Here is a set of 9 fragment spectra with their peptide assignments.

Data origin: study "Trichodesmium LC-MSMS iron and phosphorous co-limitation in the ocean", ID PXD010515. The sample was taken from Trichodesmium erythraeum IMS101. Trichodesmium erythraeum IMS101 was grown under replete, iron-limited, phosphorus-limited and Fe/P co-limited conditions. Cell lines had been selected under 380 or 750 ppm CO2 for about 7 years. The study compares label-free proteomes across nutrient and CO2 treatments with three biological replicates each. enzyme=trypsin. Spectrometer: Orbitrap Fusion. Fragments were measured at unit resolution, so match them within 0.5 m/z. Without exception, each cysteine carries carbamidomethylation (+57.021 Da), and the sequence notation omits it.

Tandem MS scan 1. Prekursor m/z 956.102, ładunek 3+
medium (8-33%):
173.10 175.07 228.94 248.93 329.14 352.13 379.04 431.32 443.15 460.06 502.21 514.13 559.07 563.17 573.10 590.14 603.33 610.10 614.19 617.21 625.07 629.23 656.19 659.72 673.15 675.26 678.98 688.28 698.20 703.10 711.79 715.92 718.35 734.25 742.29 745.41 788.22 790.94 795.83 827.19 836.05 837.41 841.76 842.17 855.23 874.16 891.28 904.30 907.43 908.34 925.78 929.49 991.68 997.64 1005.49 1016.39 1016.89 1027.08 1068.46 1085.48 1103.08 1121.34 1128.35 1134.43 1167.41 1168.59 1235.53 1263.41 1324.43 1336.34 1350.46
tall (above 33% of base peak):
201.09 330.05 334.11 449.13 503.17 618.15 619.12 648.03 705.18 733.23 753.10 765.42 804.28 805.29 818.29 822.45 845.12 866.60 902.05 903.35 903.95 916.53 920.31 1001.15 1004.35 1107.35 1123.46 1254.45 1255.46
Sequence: VTFTPETDFDGTSTISYTVADDNNQK
Chance of being right: 90%
PTMs: none | Backbone bonds with an ion: 12 of 25 | Precursor neutral mass: 2865.284 Da
Ions assigned:
173.10 → a2
201.09 → b2
330.05 → b3-H2O
449.13 → b4
503.17 → y4
618.15 → y5
675.26 → b6
733.23 → y6
734.25 → y6+i
804.28 → y7
891.28 → b8
903.35 → y8
1004.35 → y9
1005.49 → y9+i
1167.41 → y10
1254.45 → y11

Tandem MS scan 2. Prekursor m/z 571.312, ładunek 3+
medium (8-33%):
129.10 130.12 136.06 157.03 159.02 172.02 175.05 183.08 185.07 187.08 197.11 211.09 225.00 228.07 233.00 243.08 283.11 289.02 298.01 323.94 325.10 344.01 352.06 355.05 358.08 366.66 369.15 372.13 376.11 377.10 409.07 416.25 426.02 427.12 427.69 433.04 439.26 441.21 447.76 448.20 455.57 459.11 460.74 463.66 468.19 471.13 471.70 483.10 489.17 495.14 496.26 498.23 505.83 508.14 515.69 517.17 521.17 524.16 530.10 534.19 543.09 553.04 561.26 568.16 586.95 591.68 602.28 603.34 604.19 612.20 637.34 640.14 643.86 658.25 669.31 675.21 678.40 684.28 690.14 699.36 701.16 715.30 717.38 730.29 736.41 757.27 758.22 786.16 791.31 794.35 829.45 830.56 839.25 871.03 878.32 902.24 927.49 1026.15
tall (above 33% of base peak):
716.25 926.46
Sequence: ELEVESVPLNLLNSR
Chance of being right: 99%
PTMs: none | Backbone bonds with an ion: 10 of 14 | Precursor neutral mass: 1710.914 Da
Ions assigned:
157.03 → y1-H2O
175.05 → y1
243.08 → b2
358.08 → y3-H2O
372.13 → b3
376.11 → y3
377.10 → y3+i
463.66 → y8(2+)
471.13 → b4
489.17 → y4
602.28 → y5
603.34 → y5+i
699.36 → y6-NH3
716.25 → y6
717.38 → y6+i
829.45 → y7
926.46 → y8
927.49 → y8+i

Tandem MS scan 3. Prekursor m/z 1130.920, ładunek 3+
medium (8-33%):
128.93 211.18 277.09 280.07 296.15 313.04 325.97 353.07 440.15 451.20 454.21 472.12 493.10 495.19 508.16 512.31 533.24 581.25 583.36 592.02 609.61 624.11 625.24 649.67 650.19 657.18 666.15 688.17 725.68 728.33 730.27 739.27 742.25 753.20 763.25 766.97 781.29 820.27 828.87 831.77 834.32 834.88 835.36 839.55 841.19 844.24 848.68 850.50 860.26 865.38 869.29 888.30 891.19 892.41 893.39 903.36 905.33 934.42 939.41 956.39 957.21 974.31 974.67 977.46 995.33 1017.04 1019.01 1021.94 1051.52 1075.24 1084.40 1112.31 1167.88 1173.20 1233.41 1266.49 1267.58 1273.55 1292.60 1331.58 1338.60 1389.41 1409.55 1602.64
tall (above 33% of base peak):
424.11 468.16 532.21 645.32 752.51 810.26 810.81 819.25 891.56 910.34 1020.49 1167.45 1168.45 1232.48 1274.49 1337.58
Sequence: EKLPPTQAEPLSPYGPGNLAVFEYFLPM(ox)IR
Chance of being right: 90%
PTMs: oxidation on M28 | Backbone bonds with an ion: 8 of 29 | Precursor neutral mass: 3389.738 Da
Ions assigned:
353.07 → b3-H2O
451.20 → b4-NH3
468.16 → b4
532.21 → y4
533.24 → y4+i
645.32 → y5
666.15 → b6 or y10(2+)
865.38 → b8
891.56 → y15(2+)
939.41 → b18(2+)
977.46 → b9-NH3
995.33 → b19(2+)
1084.40 → y8
1273.55 → b12-H2O

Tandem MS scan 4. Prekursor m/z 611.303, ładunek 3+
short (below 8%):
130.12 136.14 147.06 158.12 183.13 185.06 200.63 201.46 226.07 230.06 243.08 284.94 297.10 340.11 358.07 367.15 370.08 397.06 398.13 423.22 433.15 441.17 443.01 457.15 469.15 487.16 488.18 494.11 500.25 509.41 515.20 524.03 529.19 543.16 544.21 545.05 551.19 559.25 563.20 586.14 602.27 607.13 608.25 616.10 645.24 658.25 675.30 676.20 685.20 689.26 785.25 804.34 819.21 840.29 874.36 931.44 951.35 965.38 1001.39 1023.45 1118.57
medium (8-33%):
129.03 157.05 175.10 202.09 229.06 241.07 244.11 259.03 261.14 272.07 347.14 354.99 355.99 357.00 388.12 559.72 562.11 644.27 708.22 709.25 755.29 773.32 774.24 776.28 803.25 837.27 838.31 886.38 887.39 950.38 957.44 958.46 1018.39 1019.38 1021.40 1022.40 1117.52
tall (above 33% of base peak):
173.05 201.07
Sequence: DLEEEVVSQKIEGDNK
Chance of being right: 99%
PTMs: none | Backbone bonds with an ion: 12 of 15 | Precursor neutral mass: 1830.887 Da
Ions assigned:
129.03 → y1-H2O
147.06 → y1
201.07 → a2
229.06 → b2
244.11 → y2-NH3 or b4(2+)
261.14 → y2
433.15 → y4
469.15 → b4-H2O
487.16 → b4
544.21 → y5-H2O
559.72 → y10(2+)
562.11 → y5
616.10 → b5
675.30 → y6
803.25 → y7
804.34 → y7+i
931.44 → y8
1018.39 → y9
1019.38 → y9+i
1117.52 → y10
1118.57 → y10+i

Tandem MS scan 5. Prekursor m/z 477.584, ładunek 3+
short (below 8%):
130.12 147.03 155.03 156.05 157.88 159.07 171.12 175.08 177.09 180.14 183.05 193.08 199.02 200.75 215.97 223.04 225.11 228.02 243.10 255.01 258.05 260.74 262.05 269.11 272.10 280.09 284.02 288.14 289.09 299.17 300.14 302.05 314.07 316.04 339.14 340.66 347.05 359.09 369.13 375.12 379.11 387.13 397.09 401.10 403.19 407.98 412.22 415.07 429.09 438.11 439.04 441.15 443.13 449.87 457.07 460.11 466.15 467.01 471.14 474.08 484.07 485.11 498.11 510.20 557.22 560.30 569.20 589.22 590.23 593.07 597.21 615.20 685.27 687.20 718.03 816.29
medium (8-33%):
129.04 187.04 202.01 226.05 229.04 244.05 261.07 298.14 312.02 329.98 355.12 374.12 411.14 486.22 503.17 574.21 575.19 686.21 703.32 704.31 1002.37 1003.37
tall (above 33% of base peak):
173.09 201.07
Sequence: DISLGEIEAELNK
Chance of being right: 99%
PTMs: none | Backbone bonds with an ion: 11 of 12 | Precursor neutral mass: 1429.730 Da
Ions assigned:
129.04 → y1-H2O
147.03 → y1
201.07 → a2
229.04 → b2
244.05 → y2-NH3
261.07 → y2
298.14 → b3-H2O
316.04 → b3
374.12 → y3
375.12 → y3+i
411.14 → b4-H2O
486.22 → b5
503.17 → y4
574.21 → y5
575.19 → y5+i
615.20 → b6
686.21 → y6-NH3
687.20 → y6-NH3+i
703.32 → y6
816.29 → y7
1002.37 → y9

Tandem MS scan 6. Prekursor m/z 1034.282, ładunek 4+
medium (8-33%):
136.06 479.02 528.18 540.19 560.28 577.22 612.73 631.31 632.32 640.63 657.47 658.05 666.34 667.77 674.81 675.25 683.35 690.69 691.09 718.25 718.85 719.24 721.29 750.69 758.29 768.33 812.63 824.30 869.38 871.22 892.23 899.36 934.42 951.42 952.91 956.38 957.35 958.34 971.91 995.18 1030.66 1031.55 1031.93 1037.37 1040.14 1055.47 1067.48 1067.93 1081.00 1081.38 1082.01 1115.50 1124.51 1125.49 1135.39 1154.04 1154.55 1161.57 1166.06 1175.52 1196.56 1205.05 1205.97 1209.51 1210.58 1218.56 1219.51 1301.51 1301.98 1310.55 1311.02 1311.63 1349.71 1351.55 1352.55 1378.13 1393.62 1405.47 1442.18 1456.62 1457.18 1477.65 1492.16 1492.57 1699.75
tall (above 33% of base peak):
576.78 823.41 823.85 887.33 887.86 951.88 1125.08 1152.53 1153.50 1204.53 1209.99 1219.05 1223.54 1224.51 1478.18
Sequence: RVAEIIIQRPGDSPIQQCVSTSPSYQAPVSTHAGINTR
Chance of being right: 99%
PTMs: only the fixed ones | Backbone bonds with an ion: 18 of 37 | Precursor neutral mass: 4133.099 Da
Ions assigned:
136.06 → immonium Y
528.18 → y10(2+)
560.28 → y5
576.78 → y11(2+)
631.31 → y6
632.32 → y6+i
674.81 → b12(2+)
768.33 → y7
823.41 → b15(2+)
869.38 → y8
887.86 → b16(2+)
951.88 → b17(2+)
956.38 → y9
957.35 → y9+i
1037.37 → y20(2+) or y10-H2O
1055.47 → y10
1081.00 → b19(2+)
1115.50 → b20-H2O(2+)
1125.08 → b20(2+)
1152.53 → y11
1153.50 → y11+i
1166.06 → b21-H2O(2+)
1175.52 → b21(2+)
1209.51 → b22-H2O(2+)
1219.05 → b22(2+)
1223.54 → y12
1310.55 → b24(2+)
1351.55 → y13
1352.55 → y13+i
1393.62 → y26(2+)
1456.62 → b26(2+)
1492.16 → b27(2+)

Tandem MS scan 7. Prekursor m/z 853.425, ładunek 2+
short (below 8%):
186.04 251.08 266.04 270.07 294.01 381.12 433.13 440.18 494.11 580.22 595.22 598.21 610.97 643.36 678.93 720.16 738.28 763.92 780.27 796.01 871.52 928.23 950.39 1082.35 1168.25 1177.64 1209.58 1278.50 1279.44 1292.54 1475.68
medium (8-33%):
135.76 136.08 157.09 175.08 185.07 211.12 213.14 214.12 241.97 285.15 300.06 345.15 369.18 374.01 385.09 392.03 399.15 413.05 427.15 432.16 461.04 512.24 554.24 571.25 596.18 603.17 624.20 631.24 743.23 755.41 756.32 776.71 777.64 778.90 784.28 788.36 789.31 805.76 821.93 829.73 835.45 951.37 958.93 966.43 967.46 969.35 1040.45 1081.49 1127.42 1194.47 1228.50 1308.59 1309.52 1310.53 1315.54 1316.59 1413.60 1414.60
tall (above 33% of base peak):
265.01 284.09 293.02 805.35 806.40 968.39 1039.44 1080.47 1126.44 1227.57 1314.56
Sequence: YEVSTSAYPLYSGLR
Chance of being right: 99%
PTMs: none | Backbone bonds with an ion: 11 of 14 | Precursor neutral mass: 1704.835 Da
Ions assigned:
157.09 → y1-H2O
175.08 → y1
265.01 → a2
270.07 → y2-H2O
293.02 → b2
345.15 → y3
374.01 → b3-H2O
392.03 → b3
432.16 → y4
461.04 → b4-H2O
580.22 → b5
595.22 → y5
720.16 → b7-H2O
738.28 → b7
788.36 → y7-NH3
789.31 → y7-NH3+i
805.35 → y7
950.39 → y8-H2O
951.37 → y8-NH3
968.39 → y8
969.35 → y8+i
1039.44 → y9
1040.45 → y9+i
1126.44 → y10
1127.42 → y10+i
1209.58 → y11-H2O
1227.57 → y11
1228.50 → y11+i
1314.56 → y12
1315.54 → y12+i
1413.60 → y13
1414.60 → y13+i

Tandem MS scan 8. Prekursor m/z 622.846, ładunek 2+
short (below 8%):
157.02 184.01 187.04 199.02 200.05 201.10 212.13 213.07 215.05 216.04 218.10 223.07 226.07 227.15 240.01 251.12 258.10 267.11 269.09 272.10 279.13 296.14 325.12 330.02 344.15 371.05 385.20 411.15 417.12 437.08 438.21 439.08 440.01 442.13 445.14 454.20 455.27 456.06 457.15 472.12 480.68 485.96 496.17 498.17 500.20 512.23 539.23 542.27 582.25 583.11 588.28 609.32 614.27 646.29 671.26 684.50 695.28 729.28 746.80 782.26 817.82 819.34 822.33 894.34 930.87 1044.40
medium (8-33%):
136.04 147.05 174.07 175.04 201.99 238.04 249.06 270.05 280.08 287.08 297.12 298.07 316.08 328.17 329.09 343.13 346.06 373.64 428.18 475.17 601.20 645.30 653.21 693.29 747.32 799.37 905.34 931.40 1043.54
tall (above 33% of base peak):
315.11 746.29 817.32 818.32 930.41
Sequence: NSLIATGLEQAK
Chance of being right: 99%
PTMs: none | Backbone bonds with an ion: 10 of 11 | Precursor neutral mass: 1243.677 Da
Ions assigned:
147.05 → y1
174.07 → a2
184.01 → b2-H2O
201.99 → b2
218.10 → y2
287.08 → a3
297.12 → b3-H2O
315.11 → b3
328.17 → y3-H2O
329.09 → y3-NH3
346.06 → y3
373.64 → y7(2+)
411.15 → b4-NH3
428.18 → b4
475.17 → y4
582.25 → b6-H2O
588.28 → y5
645.30 → y6
646.29 → y6+i
729.28 → y7-NH3
746.29 → y7
799.37 → y8-H2O
817.32 → y8
930.41 → y9
1043.54 → y10
1044.40 → y10+i

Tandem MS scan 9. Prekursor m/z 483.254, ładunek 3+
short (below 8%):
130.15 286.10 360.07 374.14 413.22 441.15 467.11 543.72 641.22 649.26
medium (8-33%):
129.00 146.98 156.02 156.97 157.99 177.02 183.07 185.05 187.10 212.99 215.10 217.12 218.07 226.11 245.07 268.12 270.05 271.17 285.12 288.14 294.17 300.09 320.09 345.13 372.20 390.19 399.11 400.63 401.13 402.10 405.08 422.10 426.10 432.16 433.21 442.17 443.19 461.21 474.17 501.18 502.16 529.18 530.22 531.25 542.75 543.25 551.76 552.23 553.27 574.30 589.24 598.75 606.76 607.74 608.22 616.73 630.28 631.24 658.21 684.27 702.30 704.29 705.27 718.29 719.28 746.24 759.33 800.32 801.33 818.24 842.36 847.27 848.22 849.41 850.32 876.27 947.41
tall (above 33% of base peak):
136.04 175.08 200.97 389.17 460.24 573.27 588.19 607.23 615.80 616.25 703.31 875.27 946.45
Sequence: GCQRPFELATLR
Chance of being right: 99%
PTMs: only the fixed ones | Backbone bonds with an ion: 10 of 11 | Precursor neutral mass: 1446.740 Da
Ions assigned:
157.99 → y1-NH3
175.08 → y1
218.07 → b2
288.14 → y2
300.09 → b5(2+)
374.14 → b6(2+)
389.17 → y3
390.19 → y3+i
442.17 → y4-H2O
460.24 → y4
461.21 → y4+i
474.17 → a4 or y8(2+)
502.16 → b4
530.22 → b9(2+)
551.76 → y9(2+)
573.27 → y5
616.25 → y10(2+)
702.30 → y6
746.24 → b6
849.41 → y7
875.27 → b7
876.27 → b7+i
946.45 → y8
947.41 → y8+i